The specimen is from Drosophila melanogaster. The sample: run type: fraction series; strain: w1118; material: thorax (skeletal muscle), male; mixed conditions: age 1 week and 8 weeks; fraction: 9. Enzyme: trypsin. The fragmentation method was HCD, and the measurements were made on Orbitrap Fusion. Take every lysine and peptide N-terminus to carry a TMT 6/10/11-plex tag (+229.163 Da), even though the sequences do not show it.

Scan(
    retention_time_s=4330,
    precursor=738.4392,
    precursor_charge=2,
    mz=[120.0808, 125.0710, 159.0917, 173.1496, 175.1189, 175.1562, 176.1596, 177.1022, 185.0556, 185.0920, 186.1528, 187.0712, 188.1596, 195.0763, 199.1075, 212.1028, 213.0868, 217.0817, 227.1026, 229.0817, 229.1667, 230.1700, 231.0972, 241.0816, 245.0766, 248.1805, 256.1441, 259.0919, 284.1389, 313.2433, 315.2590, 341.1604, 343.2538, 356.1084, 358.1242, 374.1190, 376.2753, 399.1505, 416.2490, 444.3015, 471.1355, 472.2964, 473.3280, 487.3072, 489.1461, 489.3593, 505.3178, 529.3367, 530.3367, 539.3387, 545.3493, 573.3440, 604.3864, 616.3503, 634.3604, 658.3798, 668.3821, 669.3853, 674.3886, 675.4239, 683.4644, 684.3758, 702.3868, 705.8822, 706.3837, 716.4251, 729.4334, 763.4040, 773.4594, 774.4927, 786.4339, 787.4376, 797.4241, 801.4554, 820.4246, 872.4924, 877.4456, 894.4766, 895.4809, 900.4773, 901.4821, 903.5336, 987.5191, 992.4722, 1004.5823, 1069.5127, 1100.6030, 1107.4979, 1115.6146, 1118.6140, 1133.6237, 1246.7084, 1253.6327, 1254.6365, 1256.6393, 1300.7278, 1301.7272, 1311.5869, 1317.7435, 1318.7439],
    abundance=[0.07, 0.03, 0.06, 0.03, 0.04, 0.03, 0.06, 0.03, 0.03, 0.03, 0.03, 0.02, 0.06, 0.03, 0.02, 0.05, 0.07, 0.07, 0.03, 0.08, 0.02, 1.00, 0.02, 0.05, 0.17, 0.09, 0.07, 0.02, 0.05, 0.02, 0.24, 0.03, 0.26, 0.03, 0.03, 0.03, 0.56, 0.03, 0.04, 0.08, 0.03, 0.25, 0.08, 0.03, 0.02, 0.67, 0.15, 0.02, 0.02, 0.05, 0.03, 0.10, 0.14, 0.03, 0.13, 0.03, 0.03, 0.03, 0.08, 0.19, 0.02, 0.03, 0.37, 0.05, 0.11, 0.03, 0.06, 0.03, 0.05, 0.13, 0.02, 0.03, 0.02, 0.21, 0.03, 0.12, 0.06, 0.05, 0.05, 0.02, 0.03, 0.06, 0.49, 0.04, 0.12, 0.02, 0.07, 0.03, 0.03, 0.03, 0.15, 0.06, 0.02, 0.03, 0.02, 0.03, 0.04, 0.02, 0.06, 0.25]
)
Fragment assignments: 187.0712: internal-AD | 213.0868: internal-ET-H2O | 230.1700: tag ion | 231.0972: internal-ET | 315.2590: a1+ | 343.2538: b1+ | 376.2753: y1+ | 444.3015: a2+ | 472.2964: b2+ | 489.3593: y2+ | 545.3493: a3+ | 573.3440: b3+ | 604.3864: y3+ | 674.3886: a4+ | 675.4239: y4+ | 684.3758: b4-H2O+ | 702.3868: b4+ | 729.4334: precursor-H2O++ | 773.4594: a5+ | 774.4927: y5+ | 801.4554: b5+ | 872.4924: b6+ | 903.5336: y6+ | 987.5191: b7+ | 1004.5823: y7+ | 1100.6030: b8+ | 1115.6146: y8-H2O+ | 1133.6237: y8+
Possible sequences:
- IETEVADLK: 99%
Molecular formula: C60[13C]8H116N12[15N]2O21
Monoisotopic mass: 1474.8649 Da
Share of listed intensity explained: 63%
Backbone bonds with an ion: 8 of 8
Measured neutral mass: 1474.864 Da
Residues whose order the peaks leave open: none